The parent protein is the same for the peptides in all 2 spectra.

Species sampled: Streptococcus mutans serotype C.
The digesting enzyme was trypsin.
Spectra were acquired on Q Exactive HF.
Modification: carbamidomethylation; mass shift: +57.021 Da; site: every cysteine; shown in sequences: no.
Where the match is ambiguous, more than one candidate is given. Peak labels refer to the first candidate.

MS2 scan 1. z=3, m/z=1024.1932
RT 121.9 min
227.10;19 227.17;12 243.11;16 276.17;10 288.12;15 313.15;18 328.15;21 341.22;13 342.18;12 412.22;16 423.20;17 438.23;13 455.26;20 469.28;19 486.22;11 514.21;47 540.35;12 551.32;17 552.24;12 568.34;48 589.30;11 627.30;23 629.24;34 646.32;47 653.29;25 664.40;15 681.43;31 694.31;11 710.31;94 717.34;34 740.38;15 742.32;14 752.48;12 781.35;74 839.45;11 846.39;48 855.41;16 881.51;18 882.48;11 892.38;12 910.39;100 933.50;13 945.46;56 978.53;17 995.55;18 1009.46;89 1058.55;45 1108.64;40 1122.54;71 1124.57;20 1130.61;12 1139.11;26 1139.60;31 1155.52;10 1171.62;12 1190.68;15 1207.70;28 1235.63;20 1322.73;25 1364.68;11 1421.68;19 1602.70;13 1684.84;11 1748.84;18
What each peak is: 227.10 internal PE; 227.17 b2; 243.11 internal NQ; 276.17 y2; 288.12 internal ETG; 328.15 internal PET; 341.22 b3; 342.18 internal NQV; 423.20 y3; 455.26 internal LNQV; 469.28 b4; 514.21 internal PETGE; 540.35 a5; 551.32 b5-NH3; 568.34 b5; 589.30 y5-CH4SO; 627.30 internal PETGEI; 646.32 y6-CH4SO; 653.29 y5; 664.40 b6-NH3; 681.43 b6; 710.31 y6; 781.35 y7; 846.39 y8-CH4SO; 881.51 b8; 892.38 y8-H2O; 910.39 y8; 945.46 y9-CH4SO; 978.53 b9-NH3; 995.55 b9; 1009.46 y9; 1058.55 y10-CH4SO; 1108.64 b10; 1122.54 y10; 1171.62 y11-CH4SO; 1190.68 b11-NH3; 1207.70 b11; 1235.63 y11; 1322.73 b12; 1364.68 y12; 1421.68 y13; 1684.84 y16-CH4SO; 1748.84 y16
Best candidate: LLNQVIAENLVDPETGEILVEAGTEM(+15.99)TR, probability 0.99

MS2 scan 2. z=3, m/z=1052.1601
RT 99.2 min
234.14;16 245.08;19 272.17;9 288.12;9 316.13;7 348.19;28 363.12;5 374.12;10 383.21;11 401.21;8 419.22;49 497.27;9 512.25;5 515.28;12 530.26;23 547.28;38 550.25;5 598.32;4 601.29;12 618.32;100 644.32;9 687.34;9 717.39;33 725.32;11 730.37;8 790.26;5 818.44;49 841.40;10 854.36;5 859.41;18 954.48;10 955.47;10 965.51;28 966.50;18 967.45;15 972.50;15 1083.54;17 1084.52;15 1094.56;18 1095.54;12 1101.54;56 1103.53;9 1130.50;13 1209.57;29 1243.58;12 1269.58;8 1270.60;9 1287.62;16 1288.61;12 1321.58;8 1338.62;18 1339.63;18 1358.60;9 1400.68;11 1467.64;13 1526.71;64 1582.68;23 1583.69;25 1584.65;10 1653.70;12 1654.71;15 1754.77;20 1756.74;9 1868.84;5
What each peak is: 234.14 y2; 245.08 internal DE; 288.12 b3; 316.13 internal EW; 348.19 y3; 374.12 internal DEE; 401.21 y4-H2O; 419.22 y4; 497.27 b5-H2O; 515.28 b5; 530.26 y5-NH3; 547.28 y5; 598.32 b6-H2O; 601.29 y6-NH3; 618.32 y6; 644.32 b11 2+; 717.39 y7; 725.32 y13-H2O 2+; 730.37 b7; 818.44 y8; 841.40 b8-H2O; 859.41 b8; 954.48 b9-H2O; 955.47 b9-NH3; 965.51 y9; 972.50 b9; 1083.54 b10-H2O; 1084.52 b10-NH3; 1094.56 y10; 1101.54 b10; 1209.57 y11; 1270.60 b11-NH3; 1287.62 b11; 1321.58 y12-NH3; 1338.62 y12; 1339.63 y12 isotope; 1467.64 y13; 1582.68 y14; 1583.69 y14 isotope; 1754.77 y16
Best candidate: ETGKVTNEIEWLTADEEDEFTVAQANSK, probability 0.99

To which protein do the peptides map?
DNA-directed RNA polymerase subunit beta (rpoB, Q8DS46).

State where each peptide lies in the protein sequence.
LLNQVIAENLVDPETGEILVEAGTEMTR (290-317), ETGKVTNEIEWLTADEEDEFTVAQANSK (557-584).

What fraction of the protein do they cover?
The protein has 1187 residues and they cover 56 of them (5%).